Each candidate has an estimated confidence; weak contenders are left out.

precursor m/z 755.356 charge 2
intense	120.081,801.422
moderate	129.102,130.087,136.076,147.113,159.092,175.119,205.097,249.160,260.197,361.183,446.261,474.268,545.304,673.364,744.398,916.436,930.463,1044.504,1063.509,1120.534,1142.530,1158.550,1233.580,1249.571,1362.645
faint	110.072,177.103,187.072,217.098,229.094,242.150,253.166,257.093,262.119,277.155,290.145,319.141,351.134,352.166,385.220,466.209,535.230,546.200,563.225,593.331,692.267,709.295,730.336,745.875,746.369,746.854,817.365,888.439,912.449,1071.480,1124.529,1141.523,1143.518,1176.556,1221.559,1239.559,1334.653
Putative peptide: FGFNNEGAQAIADR [0.99]
Modifications: none; Bond coverage: 13 of 13; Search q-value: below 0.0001; Source protein: Dihydroorotate dehydrogenase (quinone) (Pden_2884, A1B624); Position in protein: 113-126; Observed mass: 1508.697 Da; Residues the ladder does not order: none
Marked peaks:
120.081 imm. F
175.119 y(1)
177.103 a(2)
187.072 int(EG)
205.097 b(2)
229.094 int(NN)
262.119 int(FN)
290.145 y(2)
319.141 int(GFN)
352.166 b(3)
361.183 y(3)
466.209 b(4)
474.268 y(4)
545.304 y(5)
563.225 b(5)-NH3
673.364 y(6)
692.267 b(6)-NH3
709.295 b(6)
744.398 y(7)
801.422 y(8)
912.449 y(9)-H2O
930.463 y(9)
1044.504 y(10)
1141.523 y(11)-NH3
1158.550 y(11)
1362.645 y(13)
Further peaks fit a co-eluting peptide: IRDSEESVFGELK [z=2] - y(1) 147.113, y(2) 260.197, b(3) 385.220, y(4) 446.261, y(5) 593.331, b(6) 730.336, b(7) 817.365, b(8) 916.436, b(9) 1063.509, b(10) 1120.534, b(11) 1249.571

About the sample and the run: Origin (species): Paracoccus denitrificans SD1. Recorded for this sample: material: cells. Protease for the digest: trypsin. Fragmentation by HCD; spectra measured on Orbitrap Exploris 480.